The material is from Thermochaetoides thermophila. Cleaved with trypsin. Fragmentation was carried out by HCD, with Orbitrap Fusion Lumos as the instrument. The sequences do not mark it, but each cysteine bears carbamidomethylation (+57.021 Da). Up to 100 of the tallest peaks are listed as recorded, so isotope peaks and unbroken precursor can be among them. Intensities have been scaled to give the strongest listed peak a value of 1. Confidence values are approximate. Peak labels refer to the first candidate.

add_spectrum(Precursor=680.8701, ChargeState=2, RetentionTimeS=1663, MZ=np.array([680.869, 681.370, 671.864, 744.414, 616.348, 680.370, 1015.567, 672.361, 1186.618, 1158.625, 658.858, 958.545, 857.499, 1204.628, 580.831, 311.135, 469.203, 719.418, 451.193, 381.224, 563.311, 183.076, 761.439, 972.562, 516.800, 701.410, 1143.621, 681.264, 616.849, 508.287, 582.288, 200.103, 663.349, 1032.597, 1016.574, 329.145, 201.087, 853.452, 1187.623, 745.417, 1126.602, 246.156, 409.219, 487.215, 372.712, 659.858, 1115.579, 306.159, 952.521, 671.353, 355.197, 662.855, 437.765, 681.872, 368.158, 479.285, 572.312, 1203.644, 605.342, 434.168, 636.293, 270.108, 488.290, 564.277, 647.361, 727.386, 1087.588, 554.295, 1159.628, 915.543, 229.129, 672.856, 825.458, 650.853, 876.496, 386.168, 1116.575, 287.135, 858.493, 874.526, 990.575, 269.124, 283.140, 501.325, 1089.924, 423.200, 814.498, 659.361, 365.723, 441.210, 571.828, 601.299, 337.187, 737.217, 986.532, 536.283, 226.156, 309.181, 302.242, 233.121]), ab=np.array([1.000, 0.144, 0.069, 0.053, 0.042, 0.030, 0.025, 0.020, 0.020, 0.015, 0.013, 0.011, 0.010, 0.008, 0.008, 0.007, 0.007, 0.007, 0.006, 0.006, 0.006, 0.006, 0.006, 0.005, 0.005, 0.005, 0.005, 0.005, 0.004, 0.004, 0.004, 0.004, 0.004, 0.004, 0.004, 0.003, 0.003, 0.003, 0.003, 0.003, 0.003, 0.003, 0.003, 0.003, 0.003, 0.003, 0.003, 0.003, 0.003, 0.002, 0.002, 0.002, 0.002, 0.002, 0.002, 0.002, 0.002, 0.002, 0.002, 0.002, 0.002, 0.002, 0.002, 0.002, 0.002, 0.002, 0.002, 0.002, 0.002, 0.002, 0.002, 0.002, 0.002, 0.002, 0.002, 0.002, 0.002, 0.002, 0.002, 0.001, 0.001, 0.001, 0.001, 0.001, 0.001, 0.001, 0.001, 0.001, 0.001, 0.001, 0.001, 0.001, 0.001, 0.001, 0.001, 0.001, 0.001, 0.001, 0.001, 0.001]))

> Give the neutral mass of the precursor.
1359.726 Da = 2 × (m/z − 1.00728).

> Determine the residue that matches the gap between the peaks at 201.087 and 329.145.
The step is 128.058; glutamine (Q) has residue mass 128.059 and matches it.

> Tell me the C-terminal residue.
R = arginine.

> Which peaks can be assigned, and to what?
b2-H2O = 183.076, internal AQ = 200.103, b2 = 201.087, y2-NH3 = 229.129, y2 = 246.156, internal QGT-H2O = 269.124, internal QGT = 287.135, b3-H2O = 311.135, b3 = 329.145, b4-H2O = 368.158, y6-NH3(2+) = 372.712, y6(2+) = 381.224, b4 = 386.168, y3 = 409.219, y7(2+) = 437.765, b5-H2O = 469.203, y8-H2O(2+) = 479.285, b5 = 487.215, y8(2+) = 488.290, y4 = 508.287, y9(2+) = 516.800, y10-H2O(2+) = 571.828, y10-NH3(2+) = 572.312, y10(2+) = 580.831, b6-H2O = 582.288, y11(2+) = 616.348, y11(2+) M+1 = 616.849, y5-NH3 = 647.361, p-H2O(2+) = 671.864, p-H2O(2+) M+1 = 672.361, p(2+) = 680.869, p(2+) M+1 = 681.370, p(2+) M+2 = 681.872, y6-NH3 = 744.414, y6-NH3 M+1 = 745.417, y6 = 761.439, a8 = 825.458, b8 = 853.452, y7-NH3 = 857.499, y7 = 874.526, b9 = 952.521, y8-NH3 = 958.545, y9-NH3 = 1015.567, y9-NH3 M+1 = 1016.574, y9 = 1032.597, a10 = 1087.588, b10 = 1115.579, b10 M+1 = 1116.575, y10-NH3 = 1143.621, a11 = 1158.625, a11 M+1 = 1159.628, b11 = 1186.618, b11 M+1 = 1187.623

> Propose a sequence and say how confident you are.
- EAQGTIPRVYAR [confident]

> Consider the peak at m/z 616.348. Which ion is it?
The m/z 616.348 peak is y11(2+), meaning the last 11 residues (AQGTIPRVYAR), charge 2+.